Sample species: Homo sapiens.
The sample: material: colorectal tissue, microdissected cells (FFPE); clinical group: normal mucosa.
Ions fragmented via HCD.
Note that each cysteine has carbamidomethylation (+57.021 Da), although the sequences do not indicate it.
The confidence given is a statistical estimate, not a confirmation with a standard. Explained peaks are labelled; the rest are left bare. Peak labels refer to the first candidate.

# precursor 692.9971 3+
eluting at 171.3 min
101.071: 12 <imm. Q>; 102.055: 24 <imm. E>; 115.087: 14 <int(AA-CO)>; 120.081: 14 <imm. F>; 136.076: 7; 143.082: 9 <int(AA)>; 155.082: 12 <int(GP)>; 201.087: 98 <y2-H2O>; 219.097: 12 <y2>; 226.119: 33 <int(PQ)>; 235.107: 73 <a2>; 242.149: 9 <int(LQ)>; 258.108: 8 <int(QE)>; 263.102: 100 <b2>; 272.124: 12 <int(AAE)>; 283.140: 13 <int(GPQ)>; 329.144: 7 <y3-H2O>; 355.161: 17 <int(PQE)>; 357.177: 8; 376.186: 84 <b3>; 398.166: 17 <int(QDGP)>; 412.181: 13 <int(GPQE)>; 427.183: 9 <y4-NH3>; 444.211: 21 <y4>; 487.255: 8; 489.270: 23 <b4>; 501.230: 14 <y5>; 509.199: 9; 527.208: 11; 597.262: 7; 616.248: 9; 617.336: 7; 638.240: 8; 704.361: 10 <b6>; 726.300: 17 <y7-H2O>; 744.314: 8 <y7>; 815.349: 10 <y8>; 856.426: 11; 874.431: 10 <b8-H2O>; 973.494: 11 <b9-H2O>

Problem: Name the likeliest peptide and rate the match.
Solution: DFLLQSSTVAAEAQDGPQEA
Confidence in the match: 99%